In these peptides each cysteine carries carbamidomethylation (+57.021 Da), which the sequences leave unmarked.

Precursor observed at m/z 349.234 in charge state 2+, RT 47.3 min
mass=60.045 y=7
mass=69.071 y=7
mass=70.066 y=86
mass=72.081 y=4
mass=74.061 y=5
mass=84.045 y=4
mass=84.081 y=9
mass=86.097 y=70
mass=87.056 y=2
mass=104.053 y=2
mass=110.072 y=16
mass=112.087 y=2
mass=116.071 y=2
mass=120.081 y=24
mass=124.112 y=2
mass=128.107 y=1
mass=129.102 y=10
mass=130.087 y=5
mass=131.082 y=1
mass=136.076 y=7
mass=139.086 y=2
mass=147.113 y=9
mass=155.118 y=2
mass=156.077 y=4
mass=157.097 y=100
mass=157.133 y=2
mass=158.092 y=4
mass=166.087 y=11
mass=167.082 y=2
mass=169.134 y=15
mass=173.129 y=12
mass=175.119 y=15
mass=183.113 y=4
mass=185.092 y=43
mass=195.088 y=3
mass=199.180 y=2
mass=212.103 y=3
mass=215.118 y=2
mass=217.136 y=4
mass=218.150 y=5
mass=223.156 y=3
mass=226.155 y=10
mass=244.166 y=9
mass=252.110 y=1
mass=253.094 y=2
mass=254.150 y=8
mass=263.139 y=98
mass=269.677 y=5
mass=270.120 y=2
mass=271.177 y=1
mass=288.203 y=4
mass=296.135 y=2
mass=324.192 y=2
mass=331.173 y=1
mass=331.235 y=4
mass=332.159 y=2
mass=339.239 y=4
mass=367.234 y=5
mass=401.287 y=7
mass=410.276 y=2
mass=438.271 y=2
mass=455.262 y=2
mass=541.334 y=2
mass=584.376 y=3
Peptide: GVLPIAK
Est. probability: 80%
Neutral mass: 696.453 Da
Peak annotations: y1 +K (147.113), y2 +A (218.150), y3 +I (331.235), b2 +GV (157.097), b4 +LP (367.234), y1-NH3 (130.087), y4-H2O (410.276), b2-H2O (139.086), a2 (129.102), a4 (339.239), imm. P (70.066), imm. V (72.081), imm. K-NH3 (84.081), imm. L/I (86.097)

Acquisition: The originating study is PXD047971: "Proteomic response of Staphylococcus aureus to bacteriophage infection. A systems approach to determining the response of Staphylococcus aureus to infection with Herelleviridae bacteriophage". The sample material stems from Staphylococcus aureus. Conditions of this sample: strain: SA191REV (sequence type 239); material: cells; medium: LB. Cleavage enzyme: trypsin. MS/MS acquired on Q Exactive HF.